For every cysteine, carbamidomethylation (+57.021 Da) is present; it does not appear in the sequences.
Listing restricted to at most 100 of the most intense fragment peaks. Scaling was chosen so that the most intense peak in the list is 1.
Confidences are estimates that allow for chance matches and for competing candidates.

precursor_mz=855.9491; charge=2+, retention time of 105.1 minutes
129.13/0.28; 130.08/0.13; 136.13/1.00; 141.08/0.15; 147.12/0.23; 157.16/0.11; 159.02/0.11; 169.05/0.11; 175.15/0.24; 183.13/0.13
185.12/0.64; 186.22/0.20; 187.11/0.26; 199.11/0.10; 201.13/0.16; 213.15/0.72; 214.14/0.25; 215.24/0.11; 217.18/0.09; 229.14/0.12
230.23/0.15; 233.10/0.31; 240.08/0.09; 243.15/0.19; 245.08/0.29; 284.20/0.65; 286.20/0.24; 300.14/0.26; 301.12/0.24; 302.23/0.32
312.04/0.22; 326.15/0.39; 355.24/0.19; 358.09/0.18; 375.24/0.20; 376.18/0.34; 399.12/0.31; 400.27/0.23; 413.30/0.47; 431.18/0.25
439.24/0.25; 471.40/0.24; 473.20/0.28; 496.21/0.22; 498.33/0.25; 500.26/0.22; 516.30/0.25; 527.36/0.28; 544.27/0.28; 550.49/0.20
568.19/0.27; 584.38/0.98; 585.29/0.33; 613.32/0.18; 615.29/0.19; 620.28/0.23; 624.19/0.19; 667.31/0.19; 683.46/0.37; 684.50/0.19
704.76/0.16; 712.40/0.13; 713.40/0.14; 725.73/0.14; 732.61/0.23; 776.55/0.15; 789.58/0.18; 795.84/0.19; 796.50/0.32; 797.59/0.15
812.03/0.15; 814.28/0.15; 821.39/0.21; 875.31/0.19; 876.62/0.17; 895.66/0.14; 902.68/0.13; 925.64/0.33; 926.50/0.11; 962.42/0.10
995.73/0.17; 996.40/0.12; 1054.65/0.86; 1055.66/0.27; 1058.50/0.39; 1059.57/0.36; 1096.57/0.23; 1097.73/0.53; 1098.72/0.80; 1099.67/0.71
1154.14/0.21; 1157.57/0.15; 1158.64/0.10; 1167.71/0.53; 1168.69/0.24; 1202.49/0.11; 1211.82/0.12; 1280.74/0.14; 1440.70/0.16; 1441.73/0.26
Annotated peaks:
175.15 → y1+ +R
527.36 → y5+
584.38 → y6+ +G
683.46 → y7+ +V
796.50 → y8+ +L
399.12 → y8++
925.64 → y9+ +E
1054.65 → y10+ +E
1167.71 → y11+ +L
1280.74 → y12+ +L
187.11 → b2+ +AD
302.23 → b3+ +D
431.18 → b4+ +E
544.27 → b5+ +L
157.16 → y1-H2O+
355.24 → y3-H2O+
169.05 → b2-H2O+
284.20 → b3-H2O+
159.02 → a2+
516.30 → a5+
585.29 → y6+ 13C
684.50 → y7+ 13C
797.59 → y8+ 13C
926.50 → y9+ 13C
1055.66 → y10+ 13C
1168.69 → y11+ 13C
Rank 1: ADDELLEELVGGPVVR 99%
Molecular formula: C74H123N19O27
Theoretical neutral mass: 1709.8836 Da
Error: +0.0 ppm
Share of listed intensity explained: 31%
Bonds covered: 11 of 15
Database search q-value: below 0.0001
Protein match: Type III restriction enzyme (MSMEI_1204, I7F7X4)
Precursor neutral mass: 1709.884 Da
Residues whose order the peaks leave open: A1-D2, G12-V15

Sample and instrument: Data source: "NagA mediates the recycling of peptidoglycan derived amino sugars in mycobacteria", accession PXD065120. This sample is of Mycolicibacterium smegmatis origin. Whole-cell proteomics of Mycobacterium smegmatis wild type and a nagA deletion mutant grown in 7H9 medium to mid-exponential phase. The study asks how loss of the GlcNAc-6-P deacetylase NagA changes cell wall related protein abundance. Sample conditions: material: whole cells; medium: Middlebrook 7H9; time: mid-exponential phase (OD600 0.8); genotype: wild type. The protease used was trypsin. The data come from Orbitrap Fusion. Fragment masses are of low resolution, good to about 0.5 m/z.